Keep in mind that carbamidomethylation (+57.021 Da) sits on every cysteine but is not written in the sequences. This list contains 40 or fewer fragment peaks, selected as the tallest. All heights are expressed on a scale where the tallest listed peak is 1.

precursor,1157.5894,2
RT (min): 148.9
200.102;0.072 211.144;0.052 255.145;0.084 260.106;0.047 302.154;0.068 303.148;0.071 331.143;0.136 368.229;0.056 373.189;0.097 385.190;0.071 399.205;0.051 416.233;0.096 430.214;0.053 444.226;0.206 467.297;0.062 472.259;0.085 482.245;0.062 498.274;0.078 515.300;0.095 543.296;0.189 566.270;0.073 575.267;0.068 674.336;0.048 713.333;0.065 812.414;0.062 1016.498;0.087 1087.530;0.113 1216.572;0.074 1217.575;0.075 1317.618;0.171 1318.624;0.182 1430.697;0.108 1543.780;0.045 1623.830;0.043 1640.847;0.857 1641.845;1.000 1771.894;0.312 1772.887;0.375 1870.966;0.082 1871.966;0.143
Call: AAGMLVMPLLTEAGFVFGGGYGR
P(correct): 99%
Mods: none
Elemental formula: C106H164N26O28S2
Precursor error: -0.3 ppm
Share of listed intensity explained: 88%
Backbone bonds with an ion: 14 of 22
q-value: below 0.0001
Source protein: Twin-arginine translocation pathway signal sequence domain protein, putative (SPO2077, Q5LRP8)
Order not shown by the fragments: A1-G3, G14-F15, G18-R23
Identified fragments:
mz,ion
566.270,y6
713.333,y7
812.414,y8
1016.498,y10
1087.530,y11
1216.572,y12
1317.618,y13
1430.697,y14
1543.780,y15
1640.847,y16
1771.894,y17
1870.966,y18
200.102,b3
331.143,b4
444.226,b5
543.296,b6
674.336,b7
1623.830,y16-NH3
303.148,a4
416.233,a5
515.300,a6
211.144,int(PL)
260.106,int(AGM)
302.154,int(GML)
373.189,int(AGML)
1217.575,y12 M+1
1318.624,y13 M+1
1641.845,y16 M+1
1772.887,y17 M+1
1871.966,y18 M+1

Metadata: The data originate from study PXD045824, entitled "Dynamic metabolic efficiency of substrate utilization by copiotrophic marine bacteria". Species in the dataset: Alteromonas macleodii and Ruegeria pomeroyi DSS-3. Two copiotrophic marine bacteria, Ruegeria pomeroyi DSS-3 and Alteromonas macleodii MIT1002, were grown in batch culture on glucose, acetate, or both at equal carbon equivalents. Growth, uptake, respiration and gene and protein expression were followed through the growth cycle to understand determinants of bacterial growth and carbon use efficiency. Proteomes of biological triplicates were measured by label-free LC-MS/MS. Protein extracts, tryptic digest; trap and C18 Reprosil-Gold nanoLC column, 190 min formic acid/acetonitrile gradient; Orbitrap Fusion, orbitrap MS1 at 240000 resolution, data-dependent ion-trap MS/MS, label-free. Sample conditions: strain: DSS-3; material: cells; medium: acetate. The proteins underwent trypsin digestion. Instrument | Orbitrap Fusion.